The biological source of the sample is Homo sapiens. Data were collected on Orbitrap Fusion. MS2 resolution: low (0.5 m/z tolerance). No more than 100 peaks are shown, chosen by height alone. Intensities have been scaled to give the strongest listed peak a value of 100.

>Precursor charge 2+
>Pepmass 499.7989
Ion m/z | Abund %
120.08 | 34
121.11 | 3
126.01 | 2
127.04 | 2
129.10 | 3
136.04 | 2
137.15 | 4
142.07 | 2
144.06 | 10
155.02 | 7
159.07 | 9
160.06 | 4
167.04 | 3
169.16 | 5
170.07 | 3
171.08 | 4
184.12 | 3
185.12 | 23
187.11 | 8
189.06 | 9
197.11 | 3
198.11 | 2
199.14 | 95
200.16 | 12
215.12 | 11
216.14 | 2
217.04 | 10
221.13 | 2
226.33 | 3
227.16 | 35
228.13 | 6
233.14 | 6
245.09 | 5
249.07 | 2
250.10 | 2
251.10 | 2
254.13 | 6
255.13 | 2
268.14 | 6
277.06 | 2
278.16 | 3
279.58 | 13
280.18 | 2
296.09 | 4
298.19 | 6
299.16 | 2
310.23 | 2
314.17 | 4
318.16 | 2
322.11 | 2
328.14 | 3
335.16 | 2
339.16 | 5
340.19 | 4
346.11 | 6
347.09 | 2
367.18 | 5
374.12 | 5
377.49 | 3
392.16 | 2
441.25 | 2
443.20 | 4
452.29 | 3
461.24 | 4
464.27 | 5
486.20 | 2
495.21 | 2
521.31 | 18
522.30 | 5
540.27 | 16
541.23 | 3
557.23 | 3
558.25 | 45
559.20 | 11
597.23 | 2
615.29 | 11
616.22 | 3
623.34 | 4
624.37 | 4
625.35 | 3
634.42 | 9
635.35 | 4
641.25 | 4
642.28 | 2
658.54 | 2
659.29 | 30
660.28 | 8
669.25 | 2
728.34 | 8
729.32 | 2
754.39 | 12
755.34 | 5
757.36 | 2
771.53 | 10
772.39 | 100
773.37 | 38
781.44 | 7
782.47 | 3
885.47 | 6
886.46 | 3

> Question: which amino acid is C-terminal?
It is arginine (R).

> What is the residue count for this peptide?
The peptide is 8 residues long.

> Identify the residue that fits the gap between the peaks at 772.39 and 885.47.
Gap: 113.08 | Match: leucine or isoleucine (L/I) | Residue mass: 113.08

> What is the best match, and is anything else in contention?
LILTPFER(+10.01)
Est. probability: 99%

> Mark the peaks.
185.12: y1, 314.17: y2, 461.24: y3, 558.25: y4, 279.58: y4++, 659.29: y5, 772.39: y6, 885.47: y7, 227.16: b2, 441.25: b4, 167.04: y1-H2O, 296.09: y2-H2O, 540.27: y4-H2O, 754.39: y6-H2O, 199.14: a2, 120.08: imm(F), 559.20: y4 13C, 660.28: y5 13C, 773.37: y6 13C, 886.46: y7 13C

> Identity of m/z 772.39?
It is y6 at m/z 772.39: the last 6 residues (LTPFER), charge 1+.

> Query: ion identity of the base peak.
The peak at m/z 772.39 is the ion y6, which here means the last 6 residues (LTPFER), charge 1+.